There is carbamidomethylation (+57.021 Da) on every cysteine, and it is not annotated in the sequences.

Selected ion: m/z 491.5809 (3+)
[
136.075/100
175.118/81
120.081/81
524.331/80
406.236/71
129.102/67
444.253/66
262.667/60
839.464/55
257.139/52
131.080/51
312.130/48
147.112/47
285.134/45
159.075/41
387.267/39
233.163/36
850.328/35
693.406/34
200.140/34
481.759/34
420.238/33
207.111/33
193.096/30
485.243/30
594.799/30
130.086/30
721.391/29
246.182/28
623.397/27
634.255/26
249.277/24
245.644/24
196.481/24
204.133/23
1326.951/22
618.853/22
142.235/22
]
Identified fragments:
175.12 y1
387.27 y3
524.33 y4
262.67 y4++
623.40 y5
839.46 y7
420.24 y7++
594.80 y10++
285.13 b2
634.26 b5
850.33 b7
257.14 a2
120.08 immonium F
136.08 immonium Y
ID: HFGYESEVHLVR
Confidence: almost certain
Other contenders: n/a
PTMs: none | Calculated mass: 1471.7208 Da | Bond coverage: 6 of 11 | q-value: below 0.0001 | Protein: Lipase (lipl-7, O17766) | Location: 35-46 | Organism: Caenorhabditis elegans

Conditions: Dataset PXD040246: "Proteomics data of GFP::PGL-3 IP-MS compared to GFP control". This one is from Caenorhabditis elegans. Experimental condition: material: embryos; treatment: heat stress (26 °C); extract: GFP-Trap immunoprecipitation. The proteins were cleaved with trypsin. The fragmentation method was HCD, and the measurements were made on Orbitrap Exploris 480.